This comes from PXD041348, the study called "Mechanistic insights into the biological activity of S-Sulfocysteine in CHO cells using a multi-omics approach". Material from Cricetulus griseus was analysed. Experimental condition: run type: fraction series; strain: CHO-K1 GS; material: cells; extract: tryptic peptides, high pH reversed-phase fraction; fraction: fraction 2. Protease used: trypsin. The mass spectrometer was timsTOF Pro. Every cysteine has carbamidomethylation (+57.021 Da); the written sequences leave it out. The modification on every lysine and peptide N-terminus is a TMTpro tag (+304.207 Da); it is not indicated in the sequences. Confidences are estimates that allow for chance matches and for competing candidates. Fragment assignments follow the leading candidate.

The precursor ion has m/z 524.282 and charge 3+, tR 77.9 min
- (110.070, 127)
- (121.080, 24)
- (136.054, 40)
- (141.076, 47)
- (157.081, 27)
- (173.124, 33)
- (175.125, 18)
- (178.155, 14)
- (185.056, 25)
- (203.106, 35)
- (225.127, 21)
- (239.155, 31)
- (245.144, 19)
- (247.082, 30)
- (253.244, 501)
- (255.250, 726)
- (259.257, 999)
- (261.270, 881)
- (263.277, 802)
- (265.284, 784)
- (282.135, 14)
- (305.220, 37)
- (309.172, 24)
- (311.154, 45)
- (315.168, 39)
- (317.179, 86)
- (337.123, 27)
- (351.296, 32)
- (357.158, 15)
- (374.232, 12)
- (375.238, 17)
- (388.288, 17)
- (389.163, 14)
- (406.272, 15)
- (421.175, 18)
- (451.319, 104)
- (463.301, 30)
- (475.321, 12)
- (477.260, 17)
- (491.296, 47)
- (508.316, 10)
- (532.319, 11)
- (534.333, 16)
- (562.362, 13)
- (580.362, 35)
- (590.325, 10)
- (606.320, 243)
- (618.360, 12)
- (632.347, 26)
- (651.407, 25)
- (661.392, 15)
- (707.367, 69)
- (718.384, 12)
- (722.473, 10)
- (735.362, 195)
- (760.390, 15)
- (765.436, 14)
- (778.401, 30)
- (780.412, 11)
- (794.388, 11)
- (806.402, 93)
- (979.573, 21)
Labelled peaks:
451.32 y1
580.36 y2
651.41 y3
765.44 y4
491.30 b1
606.32 b2
735.36 b3
806.40 b4
463.30 a1
707.37 a3
778.40 a4
Candidates, best first:
1. WDEANAEK (strong, 90%)
Formula: C57[13C]14H109N13[15N]4O22 | Theoretical neutral mass: 1569.8284 Da | Cleavages seen: 7 of 7 | Neutral mass: 1569.824 Da | Stretches of unproven order: none